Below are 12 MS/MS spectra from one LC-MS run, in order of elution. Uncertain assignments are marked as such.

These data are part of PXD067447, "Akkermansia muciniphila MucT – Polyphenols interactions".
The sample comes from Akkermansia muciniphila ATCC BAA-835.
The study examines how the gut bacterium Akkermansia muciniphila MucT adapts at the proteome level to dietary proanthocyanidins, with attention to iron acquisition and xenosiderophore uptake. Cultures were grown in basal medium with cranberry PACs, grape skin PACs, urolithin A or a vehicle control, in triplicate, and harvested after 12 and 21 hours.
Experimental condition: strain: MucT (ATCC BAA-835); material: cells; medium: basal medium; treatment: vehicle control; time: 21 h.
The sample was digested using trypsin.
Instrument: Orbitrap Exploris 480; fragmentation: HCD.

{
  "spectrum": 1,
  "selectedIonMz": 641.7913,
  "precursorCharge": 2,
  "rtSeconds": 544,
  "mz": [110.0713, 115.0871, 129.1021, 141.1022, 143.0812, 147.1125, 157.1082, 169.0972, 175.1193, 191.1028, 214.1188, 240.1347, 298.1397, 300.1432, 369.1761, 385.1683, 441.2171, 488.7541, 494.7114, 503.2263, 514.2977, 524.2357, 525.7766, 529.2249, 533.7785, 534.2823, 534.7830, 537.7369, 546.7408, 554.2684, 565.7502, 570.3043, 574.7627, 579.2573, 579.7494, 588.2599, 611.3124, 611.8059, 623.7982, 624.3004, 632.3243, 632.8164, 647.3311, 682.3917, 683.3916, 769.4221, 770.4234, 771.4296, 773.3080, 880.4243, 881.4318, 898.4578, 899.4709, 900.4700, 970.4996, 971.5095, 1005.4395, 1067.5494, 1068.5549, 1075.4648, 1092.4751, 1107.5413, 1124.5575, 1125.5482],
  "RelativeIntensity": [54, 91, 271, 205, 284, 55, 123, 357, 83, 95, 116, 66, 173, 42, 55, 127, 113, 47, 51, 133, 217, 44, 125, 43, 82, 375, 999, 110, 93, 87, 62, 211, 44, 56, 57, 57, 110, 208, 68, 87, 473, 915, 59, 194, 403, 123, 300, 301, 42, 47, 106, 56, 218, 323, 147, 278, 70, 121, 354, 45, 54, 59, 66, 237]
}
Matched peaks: 110.0713 [imm H], 191.1028 [y2], 494.7114 [b8-NH3^2], 503.2263 [b8^2], 537.7369 [b9-H2O^2], 546.7408 [b9^2], 588.2599 [b10-H2O^2], 647.3311 [b5], 773.3080 [y7], 1005.4395 [b8], 1092.4751 [b9]
Proposed peptide: KFYAHDENSTA, probability 0.55

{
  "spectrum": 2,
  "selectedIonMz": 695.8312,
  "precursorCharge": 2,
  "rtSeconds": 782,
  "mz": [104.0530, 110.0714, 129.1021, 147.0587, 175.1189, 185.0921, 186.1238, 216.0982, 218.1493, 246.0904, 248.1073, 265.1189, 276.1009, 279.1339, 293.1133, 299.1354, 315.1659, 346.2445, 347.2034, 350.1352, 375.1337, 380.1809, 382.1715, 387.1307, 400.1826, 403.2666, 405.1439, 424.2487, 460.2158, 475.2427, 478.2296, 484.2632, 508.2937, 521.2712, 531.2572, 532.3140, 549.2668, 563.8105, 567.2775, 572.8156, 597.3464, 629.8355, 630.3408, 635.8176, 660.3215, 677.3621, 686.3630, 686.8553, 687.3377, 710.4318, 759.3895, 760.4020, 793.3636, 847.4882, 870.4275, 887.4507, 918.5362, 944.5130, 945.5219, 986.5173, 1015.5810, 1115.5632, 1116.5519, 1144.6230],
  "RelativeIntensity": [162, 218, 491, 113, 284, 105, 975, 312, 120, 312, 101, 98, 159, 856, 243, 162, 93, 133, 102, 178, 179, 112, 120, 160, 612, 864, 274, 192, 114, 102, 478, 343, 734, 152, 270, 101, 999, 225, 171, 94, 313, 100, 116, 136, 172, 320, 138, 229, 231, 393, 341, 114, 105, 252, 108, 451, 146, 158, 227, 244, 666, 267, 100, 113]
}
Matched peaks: 110.0714 [imm H], 147.0587 [a1], 175.1189 [y1], 248.1073 [a2], 276.1009 [b2], 387.1307 [b3-H2O], 405.1439 [b3], 475.2427 [y3], 759.3895 [y6], 870.4275 [y7-NH3], 887.4507 [y7], 986.5173 [y8], 1115.5632 [y9]
Proposed peptide: C(+71.04)TEVQGNLYHR, probability 0.70

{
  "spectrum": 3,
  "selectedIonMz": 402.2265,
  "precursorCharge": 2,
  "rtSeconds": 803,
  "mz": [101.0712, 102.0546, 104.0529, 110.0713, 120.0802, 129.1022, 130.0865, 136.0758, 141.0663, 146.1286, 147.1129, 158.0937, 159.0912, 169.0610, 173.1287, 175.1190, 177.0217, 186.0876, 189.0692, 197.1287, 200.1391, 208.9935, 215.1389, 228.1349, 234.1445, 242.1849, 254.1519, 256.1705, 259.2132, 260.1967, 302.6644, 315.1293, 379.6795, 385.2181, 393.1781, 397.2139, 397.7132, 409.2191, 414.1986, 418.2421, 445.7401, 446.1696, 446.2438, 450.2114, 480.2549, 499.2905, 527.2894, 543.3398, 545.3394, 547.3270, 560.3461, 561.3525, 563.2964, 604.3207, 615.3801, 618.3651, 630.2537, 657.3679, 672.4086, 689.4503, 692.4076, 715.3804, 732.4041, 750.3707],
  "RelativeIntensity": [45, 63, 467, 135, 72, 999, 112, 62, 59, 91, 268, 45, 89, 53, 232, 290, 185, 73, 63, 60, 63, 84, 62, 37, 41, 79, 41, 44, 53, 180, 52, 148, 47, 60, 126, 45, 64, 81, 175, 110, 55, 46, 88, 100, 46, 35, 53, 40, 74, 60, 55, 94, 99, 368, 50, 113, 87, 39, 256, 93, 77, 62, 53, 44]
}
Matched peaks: 129.1022 [y1-H2O], 130.0865 [y1-NH3], 147.1129 [y1], 158.0937 [a2], 169.0610 [b2-NH3], 186.0876 [b2], 242.1849 [y2-H2O], 260.1967 [y2], 547.3270 [y4], 618.3651 [y5], 715.3804 [y6-NH3], 732.4041 [y6]
Proposed peptide: ANAC(+71.04)ILK, probability 0.40

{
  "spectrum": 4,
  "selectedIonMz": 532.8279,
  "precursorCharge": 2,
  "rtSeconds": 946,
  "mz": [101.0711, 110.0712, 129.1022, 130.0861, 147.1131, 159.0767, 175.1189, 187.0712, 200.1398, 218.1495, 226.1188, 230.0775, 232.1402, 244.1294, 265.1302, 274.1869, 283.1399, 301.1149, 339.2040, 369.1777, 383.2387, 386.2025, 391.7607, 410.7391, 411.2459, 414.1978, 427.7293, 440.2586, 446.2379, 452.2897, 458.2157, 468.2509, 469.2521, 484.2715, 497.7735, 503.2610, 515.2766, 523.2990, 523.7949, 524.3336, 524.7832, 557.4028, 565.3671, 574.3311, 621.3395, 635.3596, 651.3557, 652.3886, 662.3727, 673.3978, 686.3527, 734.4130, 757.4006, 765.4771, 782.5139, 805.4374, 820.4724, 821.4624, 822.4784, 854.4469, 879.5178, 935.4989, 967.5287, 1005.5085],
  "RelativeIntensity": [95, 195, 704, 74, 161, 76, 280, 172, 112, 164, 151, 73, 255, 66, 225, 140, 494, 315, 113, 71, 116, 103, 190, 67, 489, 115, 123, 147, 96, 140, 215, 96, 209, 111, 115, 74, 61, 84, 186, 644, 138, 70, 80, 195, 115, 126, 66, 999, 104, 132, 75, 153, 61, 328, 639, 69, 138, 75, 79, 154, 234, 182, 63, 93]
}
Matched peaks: 101.0711 [imm Q], 129.1022 [y1-H2O], 130.0861 [y1-NH3], 147.1131 [y1], 200.1398 [y2-H2O], 218.1495 [y2], 265.1302 [b3-H2O], 283.1399 [b3], 339.2040 [internal PQL], 391.7607 [y7^2], 452.2897 [internal PQLI], 557.4028 [y5], 565.3671 [internal PQLII], 621.3395 [b6], 734.4130 [b7], 782.5139 [y7]
Proposed peptide: N(-17.03)GKPQLIIAK, probability 0.70

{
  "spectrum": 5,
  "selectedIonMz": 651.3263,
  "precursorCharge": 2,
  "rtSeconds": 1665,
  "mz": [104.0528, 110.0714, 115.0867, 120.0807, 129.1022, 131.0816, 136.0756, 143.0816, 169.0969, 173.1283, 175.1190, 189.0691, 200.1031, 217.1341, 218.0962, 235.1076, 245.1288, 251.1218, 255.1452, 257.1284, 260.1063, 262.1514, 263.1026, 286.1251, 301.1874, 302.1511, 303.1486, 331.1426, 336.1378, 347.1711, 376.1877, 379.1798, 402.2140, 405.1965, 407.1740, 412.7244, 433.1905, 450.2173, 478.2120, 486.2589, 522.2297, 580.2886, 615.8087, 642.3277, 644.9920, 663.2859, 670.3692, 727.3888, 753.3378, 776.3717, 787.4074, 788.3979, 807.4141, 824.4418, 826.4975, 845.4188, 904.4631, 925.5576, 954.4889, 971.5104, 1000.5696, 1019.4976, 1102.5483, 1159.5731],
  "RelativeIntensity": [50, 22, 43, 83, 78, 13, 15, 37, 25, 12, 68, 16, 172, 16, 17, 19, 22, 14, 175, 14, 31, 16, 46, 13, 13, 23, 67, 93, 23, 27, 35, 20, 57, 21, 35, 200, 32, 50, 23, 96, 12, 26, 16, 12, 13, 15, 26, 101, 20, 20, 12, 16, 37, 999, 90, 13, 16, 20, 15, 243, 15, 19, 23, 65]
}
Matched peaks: 104.0528 [imm M], 115.0867 [a2], 120.0807 [imm F], 136.0756 [imm Y], 143.0816 [b2], 175.1190 [y1], 189.0691 [internal GM], 200.1031 [b3], 217.1341 [internal FP-CO], 245.1288 [internal FP], 260.1063 [internal AGM], 302.1511 [internal FPG], 303.1486 [a4], 331.1426 [b4], 336.1378 [internal GMF], 407.1740 [internal AGMF], 412.7244 [y7^2], 433.1905 [internal GMFP], 450.2173 [a5], 478.2120 [b5], 486.2589 [y8^2], 580.2886 [y10^2], 615.8087 [y11^2], 642.3277 [p-H2O^2], 670.3692 [y5], 727.3888 [y6], 807.4141 [y7-NH3], 824.4418 [y7], 954.4889 [y8-NH3], 971.5104 [y8], 1102.5483 [y9], 1159.5731 [y10]
Proposed peptide: AAGMFPGGYFKR, probability 0.99
Modified residues: none
Elemental formula: C61H88N16O14S
Organism: Akkermansia muciniphila
Termini: one end was not made by the enzyme

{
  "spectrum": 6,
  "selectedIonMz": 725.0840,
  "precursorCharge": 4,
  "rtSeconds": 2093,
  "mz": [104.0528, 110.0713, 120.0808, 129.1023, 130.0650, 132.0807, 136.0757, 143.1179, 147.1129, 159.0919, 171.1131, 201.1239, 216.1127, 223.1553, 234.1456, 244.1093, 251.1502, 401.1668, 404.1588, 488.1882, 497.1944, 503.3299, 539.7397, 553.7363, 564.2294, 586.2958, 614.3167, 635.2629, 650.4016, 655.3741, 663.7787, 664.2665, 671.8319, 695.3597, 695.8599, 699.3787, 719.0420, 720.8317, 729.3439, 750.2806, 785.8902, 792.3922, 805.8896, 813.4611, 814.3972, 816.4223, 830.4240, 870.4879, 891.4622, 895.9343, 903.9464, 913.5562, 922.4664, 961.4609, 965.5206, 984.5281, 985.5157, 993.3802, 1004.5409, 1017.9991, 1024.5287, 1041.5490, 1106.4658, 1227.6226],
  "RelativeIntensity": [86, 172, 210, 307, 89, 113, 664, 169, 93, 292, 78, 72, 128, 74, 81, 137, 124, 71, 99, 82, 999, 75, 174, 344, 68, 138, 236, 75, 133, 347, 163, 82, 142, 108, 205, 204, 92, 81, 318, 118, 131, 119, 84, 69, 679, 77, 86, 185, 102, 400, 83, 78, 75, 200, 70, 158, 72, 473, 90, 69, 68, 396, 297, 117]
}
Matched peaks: 110.0713 [imm H], 120.0808 [imm F], 129.1023 [y1-H2O], 136.0757 [imm Y], 143.1179 [internal GI-CO], 147.1129 [y1], 159.0919 [imm W], 171.1131 [internal GI], 201.1239 [internal IS], 216.1127 [a2], 234.1456 [y2], 244.1093 [b2], 401.1668 [internal GIDD], 404.1588 [b7^2], 488.1882 [b9-H2O^2], 497.1944 [b9^2], 503.3299 [y4], 553.7363 [b10^2], 614.3167 [y10^2], 635.2629 [b11^2], 650.4016 [y5], 663.7787 [b12^2], 671.8319 [y11^2], 720.8317 [y12-NH3^2], 729.3439 [y12^2], 785.8902 [y13^2], 805.8896 [y14-NH3^2], 813.4611 [y6], 814.3972 [y14^2], 870.4879 [y7], 895.9343 [y15^2], 984.5281 [y8], 993.3802 [b9], 1024.5287 [y9-NH3], 1041.5490 [y9], 1106.4658 [b10], 1227.6226 [y10]
Proposed peptide: GWSHHDSADLYGIDDWGNGYFRISK picked at isotope +1, probability 0.99
Modified residues: none
Elemental formula: C131H178N36O40
Organism: Akkermansia muciniphila

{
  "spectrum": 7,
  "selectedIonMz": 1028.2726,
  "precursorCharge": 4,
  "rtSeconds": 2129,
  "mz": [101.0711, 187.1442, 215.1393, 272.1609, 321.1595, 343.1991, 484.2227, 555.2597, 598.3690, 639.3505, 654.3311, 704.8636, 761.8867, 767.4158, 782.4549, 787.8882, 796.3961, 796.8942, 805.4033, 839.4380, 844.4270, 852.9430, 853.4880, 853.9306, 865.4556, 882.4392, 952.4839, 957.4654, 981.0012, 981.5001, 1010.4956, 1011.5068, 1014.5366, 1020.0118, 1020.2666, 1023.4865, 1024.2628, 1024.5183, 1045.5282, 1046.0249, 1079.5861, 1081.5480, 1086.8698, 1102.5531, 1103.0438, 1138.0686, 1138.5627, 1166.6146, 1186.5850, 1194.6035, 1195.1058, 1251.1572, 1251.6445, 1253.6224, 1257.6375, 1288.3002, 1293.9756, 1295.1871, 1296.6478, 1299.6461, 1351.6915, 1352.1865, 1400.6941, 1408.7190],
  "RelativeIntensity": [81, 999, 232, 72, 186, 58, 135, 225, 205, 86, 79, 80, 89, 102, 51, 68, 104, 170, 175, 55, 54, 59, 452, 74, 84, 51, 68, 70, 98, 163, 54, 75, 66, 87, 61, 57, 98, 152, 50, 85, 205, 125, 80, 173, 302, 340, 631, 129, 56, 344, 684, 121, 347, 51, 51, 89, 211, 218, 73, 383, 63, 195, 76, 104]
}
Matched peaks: 101.0711 [imm Q], 187.1442 [a2], 215.1393 [b2], 272.1609 [b3], 321.1595 [y2], 343.1991 [b4], 484.2227 [y3], 555.2597 [y4], 598.3690 [b6], 654.3311 [y5], 704.8636 [b14^2], 761.8867 [b15^2], 767.4158 [y6], 782.4549 [b8], 796.3961 [b16-H2O^2], 796.8942 [b16-NH3^2], 805.4033 [b16^2], 852.9430 [b17-H2O^2], 853.4880 [b9], 882.4392 [y7], 952.4839 [y15^2], 981.0012 [y16^2], 981.5001 [y16^2 isotope], 1010.4956 [y8], 1045.5282 [y17^2], 1046.0249 [y17^2 isotope], 1079.5861 [b11], 1102.5531 [y18^2], 1138.0686 [y19^2], 1138.5627 [y19^2 isotope], 1166.6146 [b12], 1194.6035 [y20^2], 1195.1058 [y20^2 isotope], 1251.1572 [y21^2], 1351.6915 [y23^2], 1352.1865 [y23^2 isotope], 1408.7190 [b14]
Proposed peptide: TIGAVRPSAPESQNNSLLANEGMYTKKELQDLVAYC(+71.04)K, probability 0.75

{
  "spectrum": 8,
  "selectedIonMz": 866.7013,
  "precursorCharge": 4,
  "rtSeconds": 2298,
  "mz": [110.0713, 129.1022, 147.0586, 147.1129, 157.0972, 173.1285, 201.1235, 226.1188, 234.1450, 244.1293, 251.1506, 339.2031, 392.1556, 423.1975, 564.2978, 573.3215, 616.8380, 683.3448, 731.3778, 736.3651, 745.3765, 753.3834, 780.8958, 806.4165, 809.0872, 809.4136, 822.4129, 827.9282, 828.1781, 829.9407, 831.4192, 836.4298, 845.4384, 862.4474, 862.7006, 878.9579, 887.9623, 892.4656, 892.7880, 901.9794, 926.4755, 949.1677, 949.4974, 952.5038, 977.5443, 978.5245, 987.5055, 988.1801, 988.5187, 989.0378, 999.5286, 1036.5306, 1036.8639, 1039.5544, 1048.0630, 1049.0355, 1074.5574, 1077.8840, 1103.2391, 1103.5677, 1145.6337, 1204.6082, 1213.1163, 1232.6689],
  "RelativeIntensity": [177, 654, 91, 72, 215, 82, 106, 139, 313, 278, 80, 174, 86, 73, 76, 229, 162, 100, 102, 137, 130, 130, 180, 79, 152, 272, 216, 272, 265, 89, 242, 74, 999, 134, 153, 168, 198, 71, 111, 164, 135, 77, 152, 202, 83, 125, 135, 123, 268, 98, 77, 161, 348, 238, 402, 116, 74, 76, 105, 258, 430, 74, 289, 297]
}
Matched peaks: 110.0713 [imm H], 129.1022 [a2], 147.1129 [y1], 157.0972 [b2], 173.1285 [internal SL-CO], 201.1235 [internal SL], 226.1188 [b3-H2O], 234.1450 [y2], 244.1293 [b3], 251.1506 [internal LH], 339.2031 [b4-H2O], 423.1975 [internal DGLH], 573.3215 [y10^2], 616.8380 [y11^2], 736.3651 [b14-H2O^2], 745.3765 [b14^2], 780.8958 [b15^2], 809.0872 [y22^3], 822.4129 [b16-H2O^2], 831.4192 [b16^2], 836.4298 [y15-H2O^2], 845.4384 [y15^2], 862.4474 [p-NH3^4], 862.7006 [p-NH3^4 isotope], 878.9579 [b17-H2O^2], 887.9623 [b17^2], 892.4656 [y24^3], 901.9794 [y16^2], 926.4755 [b9], 949.1677 [y26^3], 949.4974 [y26^3 isotope], 952.5038 [y17^2], 977.5443 [y8], 987.5055 [y27^3], 1036.5306 [y28^3], 1036.8639 [y28^3 isotope], 1039.5544 [b10], 1103.2391 [y30^3], 1103.5677 [y30^3 isotope], 1145.6337 [y10], 1204.6082 [y22-NH3^2], 1213.1163 [y22^2], 1232.6689 [y11]
Proposed peptide: GVSLFDGLHIPESHATLPSC(+71.04)VSPATIRIMESK, probability 0.70

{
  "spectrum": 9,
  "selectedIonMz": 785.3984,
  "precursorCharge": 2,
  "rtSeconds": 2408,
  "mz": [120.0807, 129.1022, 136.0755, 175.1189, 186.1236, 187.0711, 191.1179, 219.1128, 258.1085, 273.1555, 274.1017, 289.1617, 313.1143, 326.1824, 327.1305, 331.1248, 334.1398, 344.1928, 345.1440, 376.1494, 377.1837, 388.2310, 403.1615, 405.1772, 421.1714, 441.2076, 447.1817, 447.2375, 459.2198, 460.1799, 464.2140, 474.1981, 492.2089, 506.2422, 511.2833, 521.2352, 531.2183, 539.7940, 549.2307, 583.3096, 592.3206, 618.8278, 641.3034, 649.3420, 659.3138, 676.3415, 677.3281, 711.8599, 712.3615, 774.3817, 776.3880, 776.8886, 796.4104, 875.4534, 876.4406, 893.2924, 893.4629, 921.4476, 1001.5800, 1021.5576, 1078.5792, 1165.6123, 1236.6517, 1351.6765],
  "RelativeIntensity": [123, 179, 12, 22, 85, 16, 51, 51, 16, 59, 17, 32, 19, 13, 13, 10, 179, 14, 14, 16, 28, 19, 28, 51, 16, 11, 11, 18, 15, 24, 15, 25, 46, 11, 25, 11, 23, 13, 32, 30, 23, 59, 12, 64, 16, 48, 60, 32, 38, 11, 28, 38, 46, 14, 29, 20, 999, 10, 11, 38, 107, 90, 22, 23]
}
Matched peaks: 120.0807 [imm F], 175.1189 [y1], 186.1236 [internal GK], 187.0711 [internal AD], 191.1179 [a2], 219.1128 [b2], 258.1085 [internal ADA], 273.1555 [internal SGK], 274.1017 [internal DAS], 289.1617 [y3], 331.1248 [internal DASG], 334.1398 [b3], 344.1928 [internal ASGK], 377.1837 [a4], 388.2310 [y4], 405.1772 [b4], 447.2375 [y9^2], 464.2140 [a5], 474.1981 [b5-H2O], 492.2089 [b5], 506.2422 [internal PFGGF], 511.2833 [y10^2], 521.2352 [a6], 531.2183 [b6-H2O], 539.7940 [y11^2], 549.2307 [b6], 583.3096 [y12^2], 592.3206 [y6], 618.8278 [y13^2], 649.3420 [y7], 659.3138 [b7-H2O], 676.3415 [y14^2], 677.3281 [b7], 711.8599 [y15^2], 712.3615 [y15^2 isotope], 774.3817 [b8], 776.3880 [p-H2O^2], 776.8886 [p-NH3^2], 796.4104 [y8], 876.4406 [y9-NH3], 893.4629 [y9], 921.4476 [b9], 1021.5576 [y10], 1078.5792 [y11], 1165.6123 [y12], 1236.6517 [y13], 1351.6765 [y14]
Proposed peptide: FADASGKPFGGFVGGR, probability 0.99
Modified residues: none
Elemental formula: C72H104N20O20
Organism: Akkermansia muciniphila
Termini: one end was not made by the enzyme

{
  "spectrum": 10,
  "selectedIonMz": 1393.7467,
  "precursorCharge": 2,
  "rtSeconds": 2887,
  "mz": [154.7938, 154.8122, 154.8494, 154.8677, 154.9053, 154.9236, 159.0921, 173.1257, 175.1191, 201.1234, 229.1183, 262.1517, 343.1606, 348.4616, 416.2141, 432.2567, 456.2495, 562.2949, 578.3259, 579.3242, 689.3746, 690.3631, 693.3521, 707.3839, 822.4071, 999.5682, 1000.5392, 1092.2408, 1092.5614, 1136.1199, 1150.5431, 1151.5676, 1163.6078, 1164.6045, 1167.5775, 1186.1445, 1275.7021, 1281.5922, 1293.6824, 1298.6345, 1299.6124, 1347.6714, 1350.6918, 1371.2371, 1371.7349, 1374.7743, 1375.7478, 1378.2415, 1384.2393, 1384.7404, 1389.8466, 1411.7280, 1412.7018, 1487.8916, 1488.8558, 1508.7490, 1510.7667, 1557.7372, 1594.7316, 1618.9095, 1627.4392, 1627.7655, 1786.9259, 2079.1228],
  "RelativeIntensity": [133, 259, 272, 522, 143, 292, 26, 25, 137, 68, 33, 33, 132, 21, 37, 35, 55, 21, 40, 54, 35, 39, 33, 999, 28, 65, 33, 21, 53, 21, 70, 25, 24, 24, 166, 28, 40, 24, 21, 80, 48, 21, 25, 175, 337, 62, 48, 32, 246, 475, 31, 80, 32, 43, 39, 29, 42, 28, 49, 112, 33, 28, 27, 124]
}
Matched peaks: 173.1257 [a2], 175.1191 [y1], 201.1234 [b2], 262.1517 [y2], 416.2141 [b4], 432.2567 [y4], 562.2949 [y5-NH3], 579.3242 [y5], 689.3746 [y6-H2O], 690.3631 [y6-NH3], 707.3839 [y6], 822.4071 [y7], 999.5682 [b10], 1000.5392 [y17^2], 1136.1199 [y20^2], 1150.5431 [y10-NH3], 1167.5775 [y10], 1275.7021 [b12], 1281.5922 [y11-NH3], 1298.6345 [y11], 1374.7743 [b13], 1384.2393 [p-H2O^2], 1384.7404 [p-NH3^2], 1411.7280 [y12], 1510.7667 [y13], 1618.9095 [b15], 1786.9259 [y15], 2079.1228 [b19]
Proposed peptide: VTTNVSLAGRYLVLMPFTDQFGISR picked at isotope +1, probability 0.99
Modified residues: none
Elemental formula: C126H201N33O36S
Organism: Akkermansia muciniphila

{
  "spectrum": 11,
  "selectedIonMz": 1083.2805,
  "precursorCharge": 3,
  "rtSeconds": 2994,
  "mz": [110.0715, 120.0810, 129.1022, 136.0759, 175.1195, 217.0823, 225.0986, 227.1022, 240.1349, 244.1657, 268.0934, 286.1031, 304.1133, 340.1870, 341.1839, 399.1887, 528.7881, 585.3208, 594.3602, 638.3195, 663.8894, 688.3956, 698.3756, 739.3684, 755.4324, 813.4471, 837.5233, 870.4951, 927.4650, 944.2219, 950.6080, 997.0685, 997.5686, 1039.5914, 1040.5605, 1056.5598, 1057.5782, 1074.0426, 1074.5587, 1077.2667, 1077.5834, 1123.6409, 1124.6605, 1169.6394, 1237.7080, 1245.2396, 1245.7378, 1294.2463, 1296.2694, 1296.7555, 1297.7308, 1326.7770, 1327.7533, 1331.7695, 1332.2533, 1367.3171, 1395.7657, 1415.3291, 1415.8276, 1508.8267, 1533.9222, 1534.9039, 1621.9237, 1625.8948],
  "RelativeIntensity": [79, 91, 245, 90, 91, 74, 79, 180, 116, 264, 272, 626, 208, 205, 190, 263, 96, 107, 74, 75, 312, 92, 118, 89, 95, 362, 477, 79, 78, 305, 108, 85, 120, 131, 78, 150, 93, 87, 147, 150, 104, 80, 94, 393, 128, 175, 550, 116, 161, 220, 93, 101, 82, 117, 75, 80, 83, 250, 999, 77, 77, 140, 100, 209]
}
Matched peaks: 175.1195 [y1], 340.1870 [internal LPE], 528.7881 [b9^2], 585.3208 [b10^2], 663.8894 [y12^2], 688.3956 [y6], 698.3756 [b12^2], 813.4471 [y15^2], 1039.5914 [y19^2], 1056.5598 [b9], 1077.2667 [p-NH3^3], 1169.6394 [b10], 1326.7770 [y12], 1395.7657 [b12], 1508.8267 [b13], 1621.9237 [b14], 1625.8948 [y15]
Proposed peptide: SLRSQLEELLPELLPSDPTQAIKGTELIR picked at isotope +1, probability 0.90
Modified residues: none
Elemental formula: C143H244N38O47
Organism: Akkermansia muciniphila

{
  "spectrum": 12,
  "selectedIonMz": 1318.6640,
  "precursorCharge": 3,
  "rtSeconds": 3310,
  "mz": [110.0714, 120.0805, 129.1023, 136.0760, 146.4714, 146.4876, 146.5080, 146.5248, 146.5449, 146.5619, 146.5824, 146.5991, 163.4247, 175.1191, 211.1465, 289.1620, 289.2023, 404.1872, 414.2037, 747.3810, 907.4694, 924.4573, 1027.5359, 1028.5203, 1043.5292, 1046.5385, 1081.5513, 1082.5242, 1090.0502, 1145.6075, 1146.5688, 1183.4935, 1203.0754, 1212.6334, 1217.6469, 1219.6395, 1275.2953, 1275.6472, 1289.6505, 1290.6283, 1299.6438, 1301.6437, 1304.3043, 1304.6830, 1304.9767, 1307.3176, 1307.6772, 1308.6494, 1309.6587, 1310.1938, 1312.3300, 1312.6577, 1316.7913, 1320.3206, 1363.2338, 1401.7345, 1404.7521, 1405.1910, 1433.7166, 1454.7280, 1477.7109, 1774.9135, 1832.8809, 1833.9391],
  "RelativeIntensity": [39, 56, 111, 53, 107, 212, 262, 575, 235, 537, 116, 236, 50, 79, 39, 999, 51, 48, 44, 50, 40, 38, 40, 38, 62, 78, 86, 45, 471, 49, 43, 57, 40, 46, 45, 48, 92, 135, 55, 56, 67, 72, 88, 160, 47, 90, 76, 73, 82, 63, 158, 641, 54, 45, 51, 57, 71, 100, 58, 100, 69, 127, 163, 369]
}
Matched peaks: 120.0805 [imm F], 136.0760 [imm Y], 175.1191 [y1], 289.1620 [y2], 404.1872 [y3], 414.2037 [b4], 747.3810 [y13^2], 907.4694 [y8], 1028.5203 [b9-H2O], 1046.5385 [b9], 1081.5513 [y20-NH3^2], 1090.0502 [y20^2], 1145.6075 [b10], 1301.6437 [b12-H2O], 1308.6494 [y24-H2O^2], 1312.3300 [p-H2O^3], 1312.6577 [p-NH3^3], 1433.7166 [b13], 1774.9135 [b16], 1832.8809 [b34^2]
Proposed peptide: EANVYRLAEVSSNIIDQCVAQGVPFGREYGGLLDNR picked at isotope +1, probability 0.90
Modified residues: none
Elemental formula: C171H270N50O56S
Organism: Akkermansia muciniphila